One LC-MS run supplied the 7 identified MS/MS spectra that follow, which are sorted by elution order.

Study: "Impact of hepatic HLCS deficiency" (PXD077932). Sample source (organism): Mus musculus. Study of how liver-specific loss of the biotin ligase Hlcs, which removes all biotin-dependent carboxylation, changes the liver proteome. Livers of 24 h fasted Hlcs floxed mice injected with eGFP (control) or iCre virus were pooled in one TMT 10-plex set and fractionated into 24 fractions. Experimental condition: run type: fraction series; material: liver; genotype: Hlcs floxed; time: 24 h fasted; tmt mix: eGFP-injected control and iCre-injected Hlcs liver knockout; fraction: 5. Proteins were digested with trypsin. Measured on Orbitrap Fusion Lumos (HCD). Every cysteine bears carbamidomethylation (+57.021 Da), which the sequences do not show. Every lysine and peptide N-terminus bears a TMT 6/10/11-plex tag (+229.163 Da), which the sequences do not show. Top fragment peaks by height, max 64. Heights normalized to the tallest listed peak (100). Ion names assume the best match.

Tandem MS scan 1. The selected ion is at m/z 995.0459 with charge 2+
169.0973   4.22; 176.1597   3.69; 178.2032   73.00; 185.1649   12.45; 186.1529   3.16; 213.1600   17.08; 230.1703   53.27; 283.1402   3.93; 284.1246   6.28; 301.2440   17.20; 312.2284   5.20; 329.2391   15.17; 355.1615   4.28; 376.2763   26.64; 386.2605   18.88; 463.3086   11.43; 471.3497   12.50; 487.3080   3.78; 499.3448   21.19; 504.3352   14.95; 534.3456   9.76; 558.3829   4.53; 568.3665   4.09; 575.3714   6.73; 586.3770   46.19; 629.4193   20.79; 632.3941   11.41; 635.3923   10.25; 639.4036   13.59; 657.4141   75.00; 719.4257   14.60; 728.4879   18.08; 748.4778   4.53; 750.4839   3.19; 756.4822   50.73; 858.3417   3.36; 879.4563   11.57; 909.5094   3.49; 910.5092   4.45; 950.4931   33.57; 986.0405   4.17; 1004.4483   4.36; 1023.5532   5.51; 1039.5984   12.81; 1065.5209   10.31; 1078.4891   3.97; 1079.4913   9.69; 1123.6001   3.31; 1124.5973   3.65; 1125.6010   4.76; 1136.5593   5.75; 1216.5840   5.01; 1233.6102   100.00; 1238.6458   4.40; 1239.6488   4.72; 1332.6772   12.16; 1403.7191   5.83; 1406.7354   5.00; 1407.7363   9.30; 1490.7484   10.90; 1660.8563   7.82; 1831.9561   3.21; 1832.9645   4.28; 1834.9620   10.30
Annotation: {"y1 +K": 376.2763, "y2 +Q": 504.3352, "y3 +A": 575.3714, "y4 +G": 632.3941, "y5 +S": 719.4257, "y6 +C": 879.4563, "y7 +A": 950.4931, "y8 +D": 1065.5209, "y9 +A": 1136.5593, "y10 +P": 1233.6102, "y11 +V": 1332.6772, "y12 +A": 1403.7191, "y13 +S": 1490.7484, "y15 +GL": 1660.8563, "b1 +V": 329.2391, "b2 +G": 386.2605, "b3 +L": 499.3448, "b4 +S": 586.3770, "b5 +A": 657.4141, "b6 +V": 756.4822, "b9 +PAD": 1039.5984, "y2-17": 487.3080, "y10-17": 1216.5840, "b4-18": 568.3665, "b5-18": 639.4036, "a1": 301.2440, "a3": 471.3497, "a4": 558.3829, "a5": 629.4193, "a6": 728.4879, "parent-18^2+": 986.0405, "internal PA": 169.0973, "internal PAD": 284.1246, "internal PADA": 355.1615, "cleaved tag": 230.1703}
Call: VGLSAVPADACSGAQK (prob. 0.99)
PTMs: only the fixed ones; Theoretical neutral mass: 1988.0767 Da; Bonds covered: 15 of 15; From protein: N-acylneuraminate cytidylyltransferase (Cmas, Q99KK2); Location: 382-397; Organism: Mus musculus

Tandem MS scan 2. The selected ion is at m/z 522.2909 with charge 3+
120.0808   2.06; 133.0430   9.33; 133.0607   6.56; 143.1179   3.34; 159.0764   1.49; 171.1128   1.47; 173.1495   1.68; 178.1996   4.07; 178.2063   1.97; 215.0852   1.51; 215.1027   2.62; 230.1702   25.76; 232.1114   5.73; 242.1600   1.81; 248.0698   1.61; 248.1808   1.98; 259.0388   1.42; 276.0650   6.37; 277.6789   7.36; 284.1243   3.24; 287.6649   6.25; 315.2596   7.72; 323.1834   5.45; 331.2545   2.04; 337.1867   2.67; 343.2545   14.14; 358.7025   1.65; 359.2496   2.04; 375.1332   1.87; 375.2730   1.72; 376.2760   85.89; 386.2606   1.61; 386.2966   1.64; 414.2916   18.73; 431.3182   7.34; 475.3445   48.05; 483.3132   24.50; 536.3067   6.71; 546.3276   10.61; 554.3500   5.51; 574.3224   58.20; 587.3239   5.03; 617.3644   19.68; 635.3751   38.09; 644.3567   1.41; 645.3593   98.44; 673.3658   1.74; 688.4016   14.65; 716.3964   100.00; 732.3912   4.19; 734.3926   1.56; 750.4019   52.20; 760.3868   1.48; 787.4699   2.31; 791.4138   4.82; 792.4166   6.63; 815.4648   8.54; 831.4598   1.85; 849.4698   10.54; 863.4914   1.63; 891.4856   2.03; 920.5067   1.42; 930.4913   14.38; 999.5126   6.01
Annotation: {"y1 +K": 376.2760, "y2 +V": 475.3445, "y3 +C": 635.3751, "y4 +D": 750.4019, "y5 +V": 849.4698, "y6 +A": 920.5067, "b1 +I": 343.2545, "b2 +A": 414.2916, "b3 +C": 574.3224, "b4 +A": 645.3593, "b5 +A": 716.3964, "b6 +V": 815.4648, "b7 +D": 930.4913, "y1-17": 359.2496, "y3-18": 617.3644, "y4-18": 732.3912, "y5-18": 831.4598, "a1": 315.2596, "a2": 386.2966, "a3": 546.3276, "a5": 688.4016, "a6": 787.4699, "internal AV-28": 143.1179, "internal AV": 171.1128, "internal VD": 215.1027, "internal DC-28": 248.0698, "internal DC": 276.0650, "internal VDC": 375.1332, "immonium C(cam)": 133.0430, "cleaved tag": 230.1702}
Call: IACAAVDCVK (prob. 0.99)
PTMs: only the fixed ones; Theoretical neutral mass: 1563.8519 Da; Bonds covered: 9 of 9; From protein: Protein disulfide-isomerase A5 (Pdia5, Q921X9); Location: 447-456; Organism: Mus musculus

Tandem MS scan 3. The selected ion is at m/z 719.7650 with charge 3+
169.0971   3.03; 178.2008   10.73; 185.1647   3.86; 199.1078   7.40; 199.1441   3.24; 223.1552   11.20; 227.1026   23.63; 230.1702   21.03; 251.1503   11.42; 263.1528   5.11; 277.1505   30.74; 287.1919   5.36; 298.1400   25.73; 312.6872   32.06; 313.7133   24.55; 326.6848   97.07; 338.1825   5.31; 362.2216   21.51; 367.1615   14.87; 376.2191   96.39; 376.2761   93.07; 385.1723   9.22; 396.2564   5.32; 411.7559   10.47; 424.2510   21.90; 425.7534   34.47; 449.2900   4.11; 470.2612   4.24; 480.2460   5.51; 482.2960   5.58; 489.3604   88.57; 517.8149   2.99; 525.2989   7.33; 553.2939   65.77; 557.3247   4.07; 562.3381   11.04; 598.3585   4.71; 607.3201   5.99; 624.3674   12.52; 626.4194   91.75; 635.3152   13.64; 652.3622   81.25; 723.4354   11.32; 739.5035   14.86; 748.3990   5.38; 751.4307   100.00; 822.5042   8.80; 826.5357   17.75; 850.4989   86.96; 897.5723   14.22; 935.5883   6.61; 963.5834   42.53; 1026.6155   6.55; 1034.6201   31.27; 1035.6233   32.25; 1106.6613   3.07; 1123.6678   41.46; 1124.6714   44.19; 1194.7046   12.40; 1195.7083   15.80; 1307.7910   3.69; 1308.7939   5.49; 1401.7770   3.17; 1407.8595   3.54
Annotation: {"y1 +K": 376.2761, "y2 +I": 489.3604, "y3 +H": 626.4194, "y3^2+": 313.7133, "y4 +I": 739.5035, "y5 +S": 826.5357, "y6 +A": 897.5723, "y6^2+": 449.2900, "y7 +E": 1026.6155, "y8 +P": 1123.6678, "y8^2+": 562.3381, "y9 +A": 1194.7046, "y10 +I": 1307.7910, "b1 +G": 287.1919, "b2 +H": 424.2510, "b3 +E": 553.2939, "b3^2+": 277.1505, "b4 +V": 652.3622, "b4^2+": 326.6848, "b5 +V": 751.4307, "b5^2+": 376.2191, "b6 +V": 850.4989, "b6^2+": 425.7534, "b7 +I": 963.5834, "b7^2+": 482.2960, "b8 +A": 1034.6201, "b8^2+": 517.8149, "a2": 396.2564, "a3": 525.2989, "a4": 624.3674, "a5": 723.4354, "a6": 822.5042, "a7": 935.5883, "internal AP": 169.0971, "internal PE-28": 199.1078, "internal VV": 199.1441, "internal IH-28": 223.1552, "internal PE": 227.1026, "internal IH": 251.1503, "internal APE": 298.1400, "internal SIH": 338.1825, "internal PEAS": 385.1723, "internal PEASIH": 635.3152, "cleaved tag": 230.1702, "b8 M+1": 1035.6233, "y8 M+1": 1124.6714, "y9 M+1": 1195.7083, "y10 M+1": 1308.7939}
Call: GHEVVVIAPEASIHIK (prob. 0.99)
PTMs: only the fixed ones; Theoretical neutral mass: 2156.2723 Da; Bonds covered: 15 of 15

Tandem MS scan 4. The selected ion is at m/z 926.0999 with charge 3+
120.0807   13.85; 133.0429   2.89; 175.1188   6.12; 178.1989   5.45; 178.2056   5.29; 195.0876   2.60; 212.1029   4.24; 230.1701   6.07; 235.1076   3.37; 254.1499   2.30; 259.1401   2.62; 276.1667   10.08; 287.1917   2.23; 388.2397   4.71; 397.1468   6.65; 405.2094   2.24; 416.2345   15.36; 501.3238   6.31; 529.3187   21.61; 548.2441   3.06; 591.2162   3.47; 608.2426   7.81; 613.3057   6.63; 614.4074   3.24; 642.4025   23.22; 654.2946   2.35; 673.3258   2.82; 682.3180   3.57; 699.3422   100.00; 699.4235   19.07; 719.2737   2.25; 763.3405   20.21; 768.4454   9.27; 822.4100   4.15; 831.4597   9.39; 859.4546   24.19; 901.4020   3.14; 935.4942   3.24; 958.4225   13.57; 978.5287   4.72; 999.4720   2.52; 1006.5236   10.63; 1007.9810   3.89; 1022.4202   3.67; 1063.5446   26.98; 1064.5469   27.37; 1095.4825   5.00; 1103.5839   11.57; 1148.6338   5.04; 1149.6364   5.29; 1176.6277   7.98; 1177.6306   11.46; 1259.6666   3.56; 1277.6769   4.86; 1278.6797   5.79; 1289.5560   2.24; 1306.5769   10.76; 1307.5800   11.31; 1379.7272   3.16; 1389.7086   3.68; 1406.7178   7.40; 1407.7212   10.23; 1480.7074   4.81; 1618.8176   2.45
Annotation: {"y1 +R": 175.1188, "y2 +T": 276.1667, "y3 +E": 405.2094, "y7": 763.3405, "y10 +GSD": 1022.4202, "b1 +G": 287.1917, "b2 +E": 416.2345, "b3 +L": 529.3187, "b4 +L": 642.4025, "b5 +G": 699.4235, "b6 +C": 859.4546, "b7 +F": 1006.5236, "b8 +G": 1063.5446, "b9 +L": 1176.6277, "b10 +T": 1277.6769, "b11 +E": 1406.7178, "y2-17": 259.1401, "y7-64": 699.3422, "y9-64": 901.4020, "y10-64": 958.4225, "y11-64": 1095.4825, "y13-64": 1306.5769, "b10-18": 1259.6666, "a2": 388.2397, "a3": 501.3238, "a4": 614.4074, "a6": 831.4597, "a7": 978.5287, "a9": 1148.6338, "internal HG": 195.0876, "internal PN": 212.1029, "internal HGSD": 397.1468, "internal PNHGSD": 608.2426, "immonium F": 120.0807, "immonium C(cam)": 133.0429, "cleaved tag": 230.1701, "b8 M+1": 1064.5469, "a9 M+1": 1149.6364, "b9 M+1": 1177.6306, "b10 M+1": 1278.6797, "y13-64 M+1": 1307.5800, "b11 M+1": 1407.7212}
Call: GELLGCFGLTEPNHGSDPGGM(ox)ETR (prob. 0.98)
PTMs: oxidation on M21; Theoretical neutral mass: 2775.2795 Da; Bonds covered: 16 of 23; From protein: Glutaryl-CoA dehydrogenase, mitochondrial (Gcdh, Q60759); Location: 171-194; Organism: Mus musculus

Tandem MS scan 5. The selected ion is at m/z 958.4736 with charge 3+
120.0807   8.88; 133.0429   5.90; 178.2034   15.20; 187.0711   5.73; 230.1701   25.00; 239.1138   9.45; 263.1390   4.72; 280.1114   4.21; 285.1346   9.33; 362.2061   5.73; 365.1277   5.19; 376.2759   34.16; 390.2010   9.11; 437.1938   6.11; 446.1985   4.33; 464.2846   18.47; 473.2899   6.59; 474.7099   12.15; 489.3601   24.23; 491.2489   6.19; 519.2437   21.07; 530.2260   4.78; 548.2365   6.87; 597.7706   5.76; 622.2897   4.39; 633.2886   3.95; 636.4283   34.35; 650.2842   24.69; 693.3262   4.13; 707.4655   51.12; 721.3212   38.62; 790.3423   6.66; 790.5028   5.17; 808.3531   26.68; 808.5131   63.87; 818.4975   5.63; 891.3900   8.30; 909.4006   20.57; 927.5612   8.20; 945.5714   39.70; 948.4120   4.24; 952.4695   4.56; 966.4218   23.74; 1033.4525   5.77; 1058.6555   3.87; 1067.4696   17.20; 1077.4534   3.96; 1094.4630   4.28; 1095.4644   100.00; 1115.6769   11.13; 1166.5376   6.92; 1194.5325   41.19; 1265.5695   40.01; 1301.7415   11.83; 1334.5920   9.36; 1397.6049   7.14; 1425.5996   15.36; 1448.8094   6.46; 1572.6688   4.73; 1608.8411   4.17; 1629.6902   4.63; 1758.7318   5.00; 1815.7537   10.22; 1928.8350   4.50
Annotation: {"y1 +K": 376.2759, "y2 +L": 489.3601, "y3 +F": 636.4283, "y4 +A": 707.4655, "y5 +T": 808.5131, "y6 +H": 945.5714, "y6^2+": 473.2899, "y7 +I": 1058.6555, "y8 +G": 1115.6769, "y10 +GE": 1301.7415, "y11 +F": 1448.8094, "y12 +C": 1608.8411, "b1 +C": 390.2010, "b2 +E": 519.2437, "b3 +M": 650.2842, "b4 +A": 721.3212, "b5 +S": 808.3531, "b6 +T": 909.4006, "b7 +G": 966.4218, "b8 +E": 1095.4644, "b9 +V": 1194.5325, "b10 +A": 1265.5695, "b11 +C": 1425.5996, "b12 +F": 1572.6688, "b13 +G": 1629.6902, "b14 +E": 1758.7318, "b15 +G": 1815.7537, "b16 +I": 1928.8350, "b17^2+ +H": 1033.4525, "y5-18": 790.5028, "y6-18": 927.5612, "y6-18^2+": 464.2846, "b5-18": 790.3423, "b6-18": 891.3900, "b7-18": 948.4120, "b8-18": 1077.4534, "a1": 362.2061, "a2": 491.2489, "a3": 622.2897, "a4": 693.3262, "a8": 1067.4696, "a9": 1166.5376, "a11": 1397.6049, "parent-18^3+": 952.4695, "internal GE": 187.0711, "internal HT": 239.1138, "internal CFG": 365.1277, "immonium F": 120.0807, "immonium C(cam)": 133.0429, "cleaved tag": 230.1701}
Call: CEMASTGEVACFGEGIHTAFLK (prob. 0.99)
PTMs: only the fixed ones; Theoretical neutral mass: 2872.3964 Da; Bonds covered: 21 of 21; From protein: Carbamoyl-phosphate synthase [ammonia], mitochondrial (Cps1, Q8C196); Location: 1327-1348; Organism: Mus musculus

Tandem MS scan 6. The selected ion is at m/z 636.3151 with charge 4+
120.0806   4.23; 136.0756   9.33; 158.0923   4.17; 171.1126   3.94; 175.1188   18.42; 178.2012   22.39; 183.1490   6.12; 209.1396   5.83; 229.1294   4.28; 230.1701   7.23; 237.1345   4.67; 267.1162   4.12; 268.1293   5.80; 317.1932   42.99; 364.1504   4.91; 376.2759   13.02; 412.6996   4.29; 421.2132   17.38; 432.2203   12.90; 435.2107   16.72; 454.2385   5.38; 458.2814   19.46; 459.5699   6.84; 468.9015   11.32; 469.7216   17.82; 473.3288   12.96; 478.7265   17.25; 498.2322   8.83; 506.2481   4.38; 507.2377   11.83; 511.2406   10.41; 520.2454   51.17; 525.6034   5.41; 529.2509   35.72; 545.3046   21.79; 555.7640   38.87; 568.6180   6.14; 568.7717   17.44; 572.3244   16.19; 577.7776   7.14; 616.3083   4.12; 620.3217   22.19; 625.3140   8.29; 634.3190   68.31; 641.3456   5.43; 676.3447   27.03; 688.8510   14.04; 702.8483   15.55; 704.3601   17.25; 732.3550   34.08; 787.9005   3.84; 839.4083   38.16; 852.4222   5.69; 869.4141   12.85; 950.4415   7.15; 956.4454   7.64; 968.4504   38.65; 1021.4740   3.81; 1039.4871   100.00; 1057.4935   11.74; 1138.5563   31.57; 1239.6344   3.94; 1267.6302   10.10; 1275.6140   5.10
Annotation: {"y1 +R": 175.1188, "y3 +AA": 317.1932, "y4 +D": 432.2203, "y5 +L": 545.3046, "y6 +M": 676.3447, "y7 +Y": 839.4083, "y8 +E": 968.4504, "y9 +A": 1039.4871, "y9^2+": 520.2454, "y10 +V": 1138.5563, "y11 +H": 1275.6140, "b2 +LD": 458.2814, "b3 +N": 572.3244, "b4 +C": 732.3550, "b5 +H": 869.4141, "b5^2+": 435.2107, "b6 +S": 956.4454, "b6^2+": 478.7265, "b7 +T": 1057.4935, "b7^2+": 529.2509, "b8^2+ +P": 577.7776, "b9 +L": 1267.6302, "b9^2+": 634.3190, "b10^2+ +H": 702.8483, "b10^3+": 468.9015, "b12^2+ +VA": 787.9005, "b12^3+": 525.6034, "b13^2+ +E": 852.4222, "b13^3+": 568.6180, "y1-17": 158.0923, "y2-17": 229.1294, "y8-18": 950.4415, "y9-18": 1021.4740, "y9-18^2+": 511.2406, "b6-18^2+": 469.7216, "b8-18^2+": 568.7717, "b9-18^2+": 625.3140, "a4": 704.3601, "a9": 1239.6344, "internal VA": 171.1126, "internal HV-28": 209.1396, "internal HV": 237.1345, "internal AEY": 364.1504, "immonium Y": 136.0756, "cleaved tag": 230.1701}
Call: LDNCHSTPLHVAEYMLDAAR (prob. 0.99)
PTMs: only the fixed ones; Theoretical neutral mass: 2541.2307 Da; Bonds covered: 17 of 19; From protein: Glycogen debranching enzyme (Agl, F8VPN4); Location: 525-544; Organism: Mus musculus

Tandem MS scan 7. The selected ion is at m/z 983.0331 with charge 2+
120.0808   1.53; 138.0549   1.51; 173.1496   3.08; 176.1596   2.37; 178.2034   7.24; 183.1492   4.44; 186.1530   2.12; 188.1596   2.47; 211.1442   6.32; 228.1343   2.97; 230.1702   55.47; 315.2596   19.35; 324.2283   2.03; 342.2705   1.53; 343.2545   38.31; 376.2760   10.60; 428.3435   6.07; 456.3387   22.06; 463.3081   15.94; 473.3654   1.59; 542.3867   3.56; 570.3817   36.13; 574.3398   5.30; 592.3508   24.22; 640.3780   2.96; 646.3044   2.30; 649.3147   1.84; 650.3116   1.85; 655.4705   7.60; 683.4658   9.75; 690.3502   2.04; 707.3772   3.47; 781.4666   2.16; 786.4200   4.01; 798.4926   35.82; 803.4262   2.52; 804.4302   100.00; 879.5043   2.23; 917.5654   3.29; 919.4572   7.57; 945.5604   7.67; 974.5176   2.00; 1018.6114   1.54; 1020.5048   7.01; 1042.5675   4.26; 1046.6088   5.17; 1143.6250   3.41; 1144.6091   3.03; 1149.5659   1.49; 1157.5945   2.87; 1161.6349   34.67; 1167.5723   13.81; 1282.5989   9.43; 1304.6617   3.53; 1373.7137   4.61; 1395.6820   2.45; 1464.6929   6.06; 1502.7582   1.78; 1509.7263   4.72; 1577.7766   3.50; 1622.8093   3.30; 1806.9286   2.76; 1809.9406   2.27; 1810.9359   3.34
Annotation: {"y1 +K": 376.2760, "y2 +S": 463.3081, "y3 +E": 592.3508, "y4 +D": 707.3772, "y5 +P": 804.4302, "y6 +D": 919.4572, "y7 +T": 1020.5048, "y8 +F": 1167.5723, "y9 +D": 1282.5989, "y10 +I": 1395.6820, "y11 +N": 1509.7263, "y12 +I": 1622.8093, "b1 +L": 343.2545, "b2 +I": 456.3387, "b3 +N": 570.3817, "b4 +I": 683.4658, "b5 +D": 798.4926, "b6 +F": 945.5604, "b7 +T": 1046.6088, "b8 +D": 1161.6349, "b10 +PD": 1373.7137, "b11 +E": 1502.7582, "y3-18": 574.3398, "y4-17": 690.3502, "y5-18": 786.4200, "y8-18": 1149.5659, "b5-17": 781.4666, "b8-18": 1143.6250, "b8-17": 1144.6091, "a1": 315.2596, "a2": 428.3435, "a3": 542.3867, "a4": 655.4705, "a6": 917.5654, "a7": 1018.6114, "parent-17^2+": 974.5176, "internal IN": 228.1343, "immonium F": 120.0808, "cleaved tag": 230.1702}
Call: LINIDFTDPDESK (prob. 0.99)
PTMs: only the fixed ones; Theoretical neutral mass: 1964.0508 Da; Bonds covered: 12 of 12; From protein: Prolyl endopeptidase (Prep, Q9QUR6); Location: 313-325; Organism: Mus musculus